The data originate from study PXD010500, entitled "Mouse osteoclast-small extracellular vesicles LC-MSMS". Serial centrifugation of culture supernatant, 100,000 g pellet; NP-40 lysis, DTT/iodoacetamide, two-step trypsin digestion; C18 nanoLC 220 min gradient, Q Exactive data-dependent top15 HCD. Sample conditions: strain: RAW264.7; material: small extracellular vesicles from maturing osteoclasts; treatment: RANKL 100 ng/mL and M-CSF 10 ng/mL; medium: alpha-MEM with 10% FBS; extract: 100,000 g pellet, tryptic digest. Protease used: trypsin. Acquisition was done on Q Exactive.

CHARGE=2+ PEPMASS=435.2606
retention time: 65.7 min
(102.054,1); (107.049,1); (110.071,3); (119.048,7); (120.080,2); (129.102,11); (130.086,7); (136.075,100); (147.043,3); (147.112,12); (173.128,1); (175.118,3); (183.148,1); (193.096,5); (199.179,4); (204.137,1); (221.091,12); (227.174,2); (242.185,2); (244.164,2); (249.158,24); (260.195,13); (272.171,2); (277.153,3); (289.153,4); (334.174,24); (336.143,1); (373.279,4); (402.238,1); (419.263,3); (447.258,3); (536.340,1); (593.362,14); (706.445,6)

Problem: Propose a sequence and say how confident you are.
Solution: YLGYLLK, high

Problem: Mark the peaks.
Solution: {"147.112": "y1", "260.195": "y2", "373.279": "y3", "536.340": "y4", "593.362": "y5", "706.445": "y6", "277.153": "b2", "334.174": "b3", "129.102": "y1-H2O", "130.086": "y1-NH3", "242.185": "y2-H2O", "249.158": "a2", "193.096": "internal-GY-CO", "199.179": "internal-LL-CO", "221.091": "internal-GY", "227.174": "internal-LL", "447.258": "internal-LGYL", "136.075": "immonium Y"}

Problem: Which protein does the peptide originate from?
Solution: Gag-Pol polyprotein (gag-pro-pol, G4V4Z1), residues 925 to 931; it is shared, with other genes numbering 5.

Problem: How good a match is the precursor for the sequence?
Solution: Computed m/z 435.2602, giving +0.9 ppm error.

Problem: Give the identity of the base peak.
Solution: What appears at m/z 136.075 is immonium Y, namely the immonium ion of tyrosine.